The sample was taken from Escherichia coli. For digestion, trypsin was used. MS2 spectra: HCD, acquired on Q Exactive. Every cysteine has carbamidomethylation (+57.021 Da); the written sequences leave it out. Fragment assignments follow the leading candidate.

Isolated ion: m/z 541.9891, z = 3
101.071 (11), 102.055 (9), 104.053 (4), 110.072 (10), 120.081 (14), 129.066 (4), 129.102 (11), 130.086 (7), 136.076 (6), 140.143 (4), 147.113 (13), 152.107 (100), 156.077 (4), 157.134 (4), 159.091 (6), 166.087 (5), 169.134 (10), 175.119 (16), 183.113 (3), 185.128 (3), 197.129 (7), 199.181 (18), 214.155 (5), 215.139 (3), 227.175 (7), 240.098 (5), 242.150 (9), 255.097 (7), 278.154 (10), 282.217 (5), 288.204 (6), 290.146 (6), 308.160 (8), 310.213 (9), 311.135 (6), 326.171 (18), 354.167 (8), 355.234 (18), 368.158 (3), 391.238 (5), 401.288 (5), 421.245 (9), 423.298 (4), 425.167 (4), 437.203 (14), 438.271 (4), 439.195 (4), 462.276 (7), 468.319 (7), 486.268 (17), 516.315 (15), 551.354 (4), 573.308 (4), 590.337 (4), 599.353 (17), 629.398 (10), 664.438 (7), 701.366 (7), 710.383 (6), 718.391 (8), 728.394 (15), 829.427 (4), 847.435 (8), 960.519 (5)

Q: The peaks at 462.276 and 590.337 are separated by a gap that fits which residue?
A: gap=128.061; residue=glutamine (Q); residue mass=128.059

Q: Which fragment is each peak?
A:
  147.113 y1 +K
  278.154 y2 +M
  391.238 y3 +L
  462.276 y4 +A
  590.337 y5 +Q
  718.391 y6 +Q
  847.435 y7 +E
  960.519 y8 +L
  227.175 b2 +II
  355.234 b3 +Q
  468.319 b4 +L
  664.438 b5 +K(cr)
  129.102 y1-H2O
  130.086 y1-NH3
  573.308 y5-NH3
  701.366 y6-NH3
  829.427 y7-H2O
  199.181 a2
  423.298 LK(cr)L internal
  438.271 QLK(cr) internal
  551.354 IQLK(cr) internal
  101.071 immonium Q
  102.055 immonium E
  104.053 immonium M

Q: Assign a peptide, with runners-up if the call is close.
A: IIQLK(cr)LEQQALMK
Match probability: 99%

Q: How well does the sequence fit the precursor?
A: Taking 541.9883 as the calculated m/z, the error equals +1.6 ppm.

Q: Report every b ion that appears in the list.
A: b2, b3, b4 and b5.